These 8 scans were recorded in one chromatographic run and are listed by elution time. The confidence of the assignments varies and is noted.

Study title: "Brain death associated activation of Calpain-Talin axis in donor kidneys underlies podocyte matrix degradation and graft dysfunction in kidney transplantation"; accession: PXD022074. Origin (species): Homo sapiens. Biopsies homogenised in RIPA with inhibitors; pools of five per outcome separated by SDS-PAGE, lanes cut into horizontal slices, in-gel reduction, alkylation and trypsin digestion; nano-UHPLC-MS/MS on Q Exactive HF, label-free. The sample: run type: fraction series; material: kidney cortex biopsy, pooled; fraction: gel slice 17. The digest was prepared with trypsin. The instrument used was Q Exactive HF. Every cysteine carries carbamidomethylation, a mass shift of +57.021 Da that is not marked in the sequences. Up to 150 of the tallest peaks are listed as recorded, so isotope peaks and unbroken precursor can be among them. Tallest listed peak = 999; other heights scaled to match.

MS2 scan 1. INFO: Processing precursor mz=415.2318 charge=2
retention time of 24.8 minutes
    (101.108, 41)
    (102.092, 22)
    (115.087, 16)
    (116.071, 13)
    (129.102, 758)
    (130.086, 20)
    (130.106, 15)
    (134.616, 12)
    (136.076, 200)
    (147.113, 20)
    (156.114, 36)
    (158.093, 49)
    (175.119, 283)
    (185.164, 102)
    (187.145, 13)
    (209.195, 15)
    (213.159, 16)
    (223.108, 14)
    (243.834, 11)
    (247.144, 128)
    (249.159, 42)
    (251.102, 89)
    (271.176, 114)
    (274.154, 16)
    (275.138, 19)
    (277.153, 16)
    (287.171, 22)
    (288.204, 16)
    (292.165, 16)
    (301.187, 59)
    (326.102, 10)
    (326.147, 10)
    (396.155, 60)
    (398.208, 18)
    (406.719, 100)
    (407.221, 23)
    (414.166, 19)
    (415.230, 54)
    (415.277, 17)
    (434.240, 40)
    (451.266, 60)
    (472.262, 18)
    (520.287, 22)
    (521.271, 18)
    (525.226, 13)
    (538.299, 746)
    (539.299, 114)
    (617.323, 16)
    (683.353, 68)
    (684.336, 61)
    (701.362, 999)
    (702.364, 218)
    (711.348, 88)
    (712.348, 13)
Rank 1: unassigned

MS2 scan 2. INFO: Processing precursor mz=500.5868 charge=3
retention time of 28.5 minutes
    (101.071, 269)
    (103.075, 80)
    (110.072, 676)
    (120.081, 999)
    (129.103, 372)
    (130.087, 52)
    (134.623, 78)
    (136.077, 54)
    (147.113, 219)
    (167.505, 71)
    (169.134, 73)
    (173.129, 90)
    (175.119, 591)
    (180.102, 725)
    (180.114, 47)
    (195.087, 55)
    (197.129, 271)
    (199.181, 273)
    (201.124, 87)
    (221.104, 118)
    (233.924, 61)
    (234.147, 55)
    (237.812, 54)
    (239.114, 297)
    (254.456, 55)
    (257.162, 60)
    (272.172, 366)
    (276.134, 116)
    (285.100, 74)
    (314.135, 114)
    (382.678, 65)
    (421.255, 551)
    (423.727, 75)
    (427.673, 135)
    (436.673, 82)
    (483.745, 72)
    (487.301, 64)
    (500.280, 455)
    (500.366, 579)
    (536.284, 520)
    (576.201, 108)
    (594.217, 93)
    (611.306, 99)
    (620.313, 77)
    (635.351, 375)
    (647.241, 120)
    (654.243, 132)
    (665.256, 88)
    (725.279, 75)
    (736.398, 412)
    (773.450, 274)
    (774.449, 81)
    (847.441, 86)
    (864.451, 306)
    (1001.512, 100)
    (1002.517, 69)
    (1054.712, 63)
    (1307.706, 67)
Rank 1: LM[+15.9949]HTHQTVDFVR
Probability: 0.99
Calculated monoisotopic mass: 1498.7351 Da
Error: +2.3 ppm
Stretches of unproven order: L1-M2, H3-T4, F10-V11
Fragment ions:
ion	m/z
immonium Q	101.071
immonium H	110.072
immonium F	120.081
internal TV-CO	173.129
y1	175.119
b2-CH4SO	197.129
internal TV	201.124
internal HT-H2O	221.104
internal HT	239.114
y2-NH3	257.162
internal M[+15.9949]H	285.100
b6^2+	382.678
y3	421.255
y7-H2O^2+	423.727
y4	536.284
y10-H2O^2+	611.306
y10^2+	620.313
y5	635.351
y6	736.398
y7	864.451
y8	1001.512
y8 M+1	1002.517

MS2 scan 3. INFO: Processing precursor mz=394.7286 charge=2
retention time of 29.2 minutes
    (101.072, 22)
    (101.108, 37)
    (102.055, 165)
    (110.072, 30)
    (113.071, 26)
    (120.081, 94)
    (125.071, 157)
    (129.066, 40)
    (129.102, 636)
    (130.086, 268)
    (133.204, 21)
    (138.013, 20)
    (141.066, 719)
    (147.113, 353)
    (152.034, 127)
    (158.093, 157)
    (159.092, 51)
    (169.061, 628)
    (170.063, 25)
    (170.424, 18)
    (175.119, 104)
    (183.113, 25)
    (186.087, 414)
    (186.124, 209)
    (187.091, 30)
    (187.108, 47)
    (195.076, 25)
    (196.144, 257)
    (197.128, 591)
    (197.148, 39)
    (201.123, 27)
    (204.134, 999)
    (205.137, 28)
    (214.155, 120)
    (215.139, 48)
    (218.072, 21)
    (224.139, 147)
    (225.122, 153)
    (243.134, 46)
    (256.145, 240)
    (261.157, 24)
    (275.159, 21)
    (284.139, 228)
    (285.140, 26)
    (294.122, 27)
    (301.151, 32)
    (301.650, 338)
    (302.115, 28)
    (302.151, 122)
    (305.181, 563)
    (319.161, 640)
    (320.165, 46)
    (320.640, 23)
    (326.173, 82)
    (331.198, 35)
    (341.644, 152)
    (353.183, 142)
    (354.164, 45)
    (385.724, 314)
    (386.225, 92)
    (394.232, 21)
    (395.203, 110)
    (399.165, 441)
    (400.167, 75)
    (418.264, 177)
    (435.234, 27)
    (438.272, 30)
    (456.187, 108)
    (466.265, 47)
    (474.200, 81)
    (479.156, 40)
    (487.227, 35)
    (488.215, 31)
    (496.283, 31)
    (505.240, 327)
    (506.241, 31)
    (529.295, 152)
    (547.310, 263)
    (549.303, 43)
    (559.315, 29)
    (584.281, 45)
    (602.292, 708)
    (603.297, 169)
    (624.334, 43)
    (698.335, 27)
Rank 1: QLEITGK
Probability: 0.95
Calculated monoisotopic mass: 787.4440 Da
Error: -1.7 ppm
Stretches of unproven order: Q1-L2
Fragment ions:
ion	m/z
a1	101.072
immonium K	101.108
immonium E	102.055
y1-H2O	129.102
y1-NH3	130.086
y1	147.113
y2-H2O	186.124
y2-NH3	187.108
y4-NH3^2+	201.123
y2	204.134
y2 M+1	205.137
a2	214.155
b2-H2O	224.139
b2-NH3	225.122
y3	305.181
b3-H2O	353.183
b3-NH3	354.164
precursor-H2O^2+	385.724
precursor-H2O^2+ M+1	386.225
y4	418.264
b4-H2O	466.265
y5-H2O	529.295
y5	547.310
b6-H2O	624.334

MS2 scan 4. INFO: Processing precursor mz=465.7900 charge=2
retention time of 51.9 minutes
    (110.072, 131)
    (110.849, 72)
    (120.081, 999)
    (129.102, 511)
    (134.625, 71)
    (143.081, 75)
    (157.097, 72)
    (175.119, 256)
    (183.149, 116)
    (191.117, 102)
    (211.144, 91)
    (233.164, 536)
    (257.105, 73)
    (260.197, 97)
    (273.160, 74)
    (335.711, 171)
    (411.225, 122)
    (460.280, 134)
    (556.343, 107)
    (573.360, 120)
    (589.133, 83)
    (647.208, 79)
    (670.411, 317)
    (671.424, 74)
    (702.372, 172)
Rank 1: unidentified

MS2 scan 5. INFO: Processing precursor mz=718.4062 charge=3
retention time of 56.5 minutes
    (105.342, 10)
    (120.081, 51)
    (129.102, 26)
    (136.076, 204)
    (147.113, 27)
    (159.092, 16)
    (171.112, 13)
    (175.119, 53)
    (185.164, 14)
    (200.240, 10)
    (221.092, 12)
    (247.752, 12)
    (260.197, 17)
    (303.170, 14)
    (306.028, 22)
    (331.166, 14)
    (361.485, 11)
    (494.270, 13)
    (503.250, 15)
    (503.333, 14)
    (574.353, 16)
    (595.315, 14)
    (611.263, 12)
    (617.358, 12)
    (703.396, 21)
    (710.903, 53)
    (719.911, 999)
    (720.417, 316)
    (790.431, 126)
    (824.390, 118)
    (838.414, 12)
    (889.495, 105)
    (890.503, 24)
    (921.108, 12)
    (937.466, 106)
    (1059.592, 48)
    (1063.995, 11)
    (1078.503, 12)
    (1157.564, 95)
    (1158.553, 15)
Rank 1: no peptide assigned

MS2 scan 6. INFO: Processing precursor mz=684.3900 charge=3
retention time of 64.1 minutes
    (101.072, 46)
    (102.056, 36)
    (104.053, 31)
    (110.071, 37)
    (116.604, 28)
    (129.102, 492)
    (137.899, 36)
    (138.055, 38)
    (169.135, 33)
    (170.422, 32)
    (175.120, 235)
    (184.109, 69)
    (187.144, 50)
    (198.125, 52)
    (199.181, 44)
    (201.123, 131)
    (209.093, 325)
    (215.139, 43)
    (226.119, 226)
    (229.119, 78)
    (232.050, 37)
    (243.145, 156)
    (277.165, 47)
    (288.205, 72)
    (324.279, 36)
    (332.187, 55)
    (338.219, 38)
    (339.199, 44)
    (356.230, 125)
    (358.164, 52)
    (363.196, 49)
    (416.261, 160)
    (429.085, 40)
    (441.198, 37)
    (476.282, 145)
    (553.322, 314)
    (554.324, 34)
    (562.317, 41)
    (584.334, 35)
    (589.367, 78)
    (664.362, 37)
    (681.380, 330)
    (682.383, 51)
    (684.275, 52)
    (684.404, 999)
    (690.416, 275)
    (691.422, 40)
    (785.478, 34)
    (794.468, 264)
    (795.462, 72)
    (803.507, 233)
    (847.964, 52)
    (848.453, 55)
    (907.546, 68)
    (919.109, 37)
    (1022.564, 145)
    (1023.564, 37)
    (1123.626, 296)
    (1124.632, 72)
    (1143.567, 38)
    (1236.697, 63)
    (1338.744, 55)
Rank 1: unassigned

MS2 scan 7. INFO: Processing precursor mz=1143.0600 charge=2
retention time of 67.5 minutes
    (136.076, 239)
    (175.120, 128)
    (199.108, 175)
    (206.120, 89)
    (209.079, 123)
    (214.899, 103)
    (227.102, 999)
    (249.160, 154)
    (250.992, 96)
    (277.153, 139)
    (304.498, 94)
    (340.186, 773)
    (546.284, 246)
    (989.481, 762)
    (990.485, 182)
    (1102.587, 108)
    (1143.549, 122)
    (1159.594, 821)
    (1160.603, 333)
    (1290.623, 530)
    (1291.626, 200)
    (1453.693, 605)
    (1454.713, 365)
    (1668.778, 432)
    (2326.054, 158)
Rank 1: no confident match

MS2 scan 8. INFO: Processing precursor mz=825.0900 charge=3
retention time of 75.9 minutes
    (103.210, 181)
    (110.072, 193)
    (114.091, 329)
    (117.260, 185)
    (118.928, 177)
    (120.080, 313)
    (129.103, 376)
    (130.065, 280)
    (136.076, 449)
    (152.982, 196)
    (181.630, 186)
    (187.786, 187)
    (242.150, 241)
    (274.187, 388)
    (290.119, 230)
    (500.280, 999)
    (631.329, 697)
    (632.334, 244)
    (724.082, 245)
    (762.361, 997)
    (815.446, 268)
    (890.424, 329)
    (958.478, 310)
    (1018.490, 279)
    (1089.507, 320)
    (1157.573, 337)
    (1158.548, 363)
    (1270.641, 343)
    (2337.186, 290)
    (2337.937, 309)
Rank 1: no confident match